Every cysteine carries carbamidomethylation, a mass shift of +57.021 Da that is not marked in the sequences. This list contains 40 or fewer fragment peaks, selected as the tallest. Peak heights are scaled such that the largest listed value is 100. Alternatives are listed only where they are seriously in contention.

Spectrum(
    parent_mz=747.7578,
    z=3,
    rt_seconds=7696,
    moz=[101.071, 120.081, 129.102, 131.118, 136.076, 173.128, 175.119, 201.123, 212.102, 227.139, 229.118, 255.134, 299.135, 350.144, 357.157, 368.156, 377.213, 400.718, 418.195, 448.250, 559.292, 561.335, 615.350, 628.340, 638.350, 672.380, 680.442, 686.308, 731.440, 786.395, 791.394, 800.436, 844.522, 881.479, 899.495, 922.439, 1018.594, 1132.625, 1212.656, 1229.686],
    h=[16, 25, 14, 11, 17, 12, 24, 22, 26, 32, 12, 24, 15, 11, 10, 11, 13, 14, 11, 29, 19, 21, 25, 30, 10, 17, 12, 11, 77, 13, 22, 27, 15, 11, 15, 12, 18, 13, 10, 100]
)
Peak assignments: 175.119 y1, 377.213 y3, 448.250 y4, 561.335 y5, 731.440 y7, 844.522 y8, 1018.594 y10, 1132.625 y11, 1229.686 y12, 615.350 y12++, 559.292 b5, 672.380 b6, 800.436 b7, 899.495 b8, 1212.656 y12-NH3, 357.157 b3-H2O, 881.479 b8-H2O, 173.128 int(SI-CO), 201.123 int(SI), 212.102 int(PN), 299.135 int(PNS), 101.071 Imm-Q
Assignment: LCTLALQVLPNSSIGLLATTR [very strong, 99%]
Modified residues: only the fixed ones
Theoretical neutral mass: 2240.2562 Da
Share of listed intensity explained: 65%
Bonds covered: 13 of 20
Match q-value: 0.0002
Source protein: Nucleolar complex protein 3 homolog (Noc3l, Q8VI84)
Position in protein: 629-649
Organism: Mus musculus

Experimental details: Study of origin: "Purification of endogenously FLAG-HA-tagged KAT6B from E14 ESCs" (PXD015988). Organism(s): Mus musculus. Recorded for this sample: strain: E14 embryonic stem cells; material: nuclear extract; genotype: endogenous N-terminal FLAG-HA-tagged Kat6b; treatment: FLAG affinity purification, bait KAT6B; extract: anti-FLAG pull-down eluate, in-gel trypsin digest. Proteins were digested with trypsin. Acquired on Orbitrap Fusion Lumos with HCD.